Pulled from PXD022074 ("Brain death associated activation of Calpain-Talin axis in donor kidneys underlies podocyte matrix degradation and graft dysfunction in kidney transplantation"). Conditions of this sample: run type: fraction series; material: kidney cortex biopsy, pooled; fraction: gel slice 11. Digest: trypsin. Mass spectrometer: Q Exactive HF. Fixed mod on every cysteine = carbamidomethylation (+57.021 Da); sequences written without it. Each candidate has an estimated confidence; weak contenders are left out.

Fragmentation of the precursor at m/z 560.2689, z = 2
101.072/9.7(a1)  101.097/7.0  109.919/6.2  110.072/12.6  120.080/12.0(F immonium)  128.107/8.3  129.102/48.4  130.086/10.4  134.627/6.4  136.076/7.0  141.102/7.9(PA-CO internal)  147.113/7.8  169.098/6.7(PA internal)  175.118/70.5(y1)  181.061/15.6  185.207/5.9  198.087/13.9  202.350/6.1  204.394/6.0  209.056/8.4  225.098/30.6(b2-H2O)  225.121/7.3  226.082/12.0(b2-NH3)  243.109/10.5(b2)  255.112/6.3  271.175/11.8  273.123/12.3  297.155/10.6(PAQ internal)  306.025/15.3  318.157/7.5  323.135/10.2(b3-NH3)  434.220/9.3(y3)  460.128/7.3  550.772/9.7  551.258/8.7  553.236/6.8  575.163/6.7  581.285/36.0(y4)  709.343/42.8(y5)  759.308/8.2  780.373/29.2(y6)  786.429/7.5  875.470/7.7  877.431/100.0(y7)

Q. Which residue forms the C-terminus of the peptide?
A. Arginine (R).

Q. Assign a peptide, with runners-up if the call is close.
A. QNPAQFCVR - 90%